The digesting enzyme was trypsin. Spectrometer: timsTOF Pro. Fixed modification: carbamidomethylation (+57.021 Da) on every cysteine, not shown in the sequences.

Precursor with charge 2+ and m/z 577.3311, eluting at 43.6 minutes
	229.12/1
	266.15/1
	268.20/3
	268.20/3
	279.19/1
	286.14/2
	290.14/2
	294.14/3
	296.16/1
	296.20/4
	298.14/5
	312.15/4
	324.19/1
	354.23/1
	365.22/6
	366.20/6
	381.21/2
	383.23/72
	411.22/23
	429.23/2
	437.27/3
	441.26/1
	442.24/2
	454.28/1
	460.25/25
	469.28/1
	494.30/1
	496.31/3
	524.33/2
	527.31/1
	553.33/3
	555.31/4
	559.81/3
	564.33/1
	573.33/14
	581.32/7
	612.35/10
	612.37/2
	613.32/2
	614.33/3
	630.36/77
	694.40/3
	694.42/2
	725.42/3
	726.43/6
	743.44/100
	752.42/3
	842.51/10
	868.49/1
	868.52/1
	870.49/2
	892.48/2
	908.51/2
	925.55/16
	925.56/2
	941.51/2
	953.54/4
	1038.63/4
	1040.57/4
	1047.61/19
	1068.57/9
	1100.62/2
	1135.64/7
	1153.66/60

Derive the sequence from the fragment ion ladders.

The precursor appears at m/z 577.3311 with charge 2+; its neutral mass is 1152.648 Da.

y series, read from the C-terminus, starting from water plus a proton (19.018):
y2 290.14: +271.12 = a gap consistent with D + R
y4 460.25: +170.11 = a gap consistent with A + V, or G + L/I
y5 573.33: +113.08 = L/I
y6 630.36: +57.03 = G
y7 743.44: +113.08 = L/I
y8 842.51: +99.07 = V
y9 925.55: +83.04 = T(-18.01)
y10 1038.63: +113.08 = L/I
Intact peptide (MH+) less the final y ion: 115.02 = D

b-ion ladder, read starting at the N-terminus, from a single proton (1.007):
b2 229.12: +228.11 = a gap consistent with D + L/I, or E + V, or M + P
b3 312.15: +83.03 = T(-18.01)
b4 411.22: +99.07 = V
b6 581.32: +170.10 = a gap consistent with A + V, or G + L/I
b7 694.40: +113.08 = L/I

Together the steps give DLT(-18.01)VLGL<gap 170.11><gap 271.12>, with each open stretch written as its mass. L stands for leucine or isoleucine, which have the same mass.

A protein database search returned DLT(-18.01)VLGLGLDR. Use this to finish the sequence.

GL weighs 170.106, for the gap of 170.11.
DR weighs 271.128, for the gap of 271.12.
Its calculated mass is 1152.650 Da, and the precursor gives 1152.648.

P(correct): 90%
Fragment matches: y2 at 290.14, y4 at 460.25, y5 at 573.33, y6 at 630.36, y7 at 743.44, y8 at 842.51, y9 at 925.55, y10 at 1038.63, b2 at 229.12, b3 at 312.15, b4 at 411.22, b6 at 581.32, b7 at 694.40, y4-H2O at 442.24, y6-H2O at 612.35, y6-NH3 at 613.32, y7-H2O at 725.42, y7-NH3 at 726.43, y9-NH3 at 908.51, y9-H2O(2+) at 454.28, b3-H2O at 294.14, a4 at 383.23, a6 at 553.33, parent at 1153.66, int LT(-18.01)V at 296.20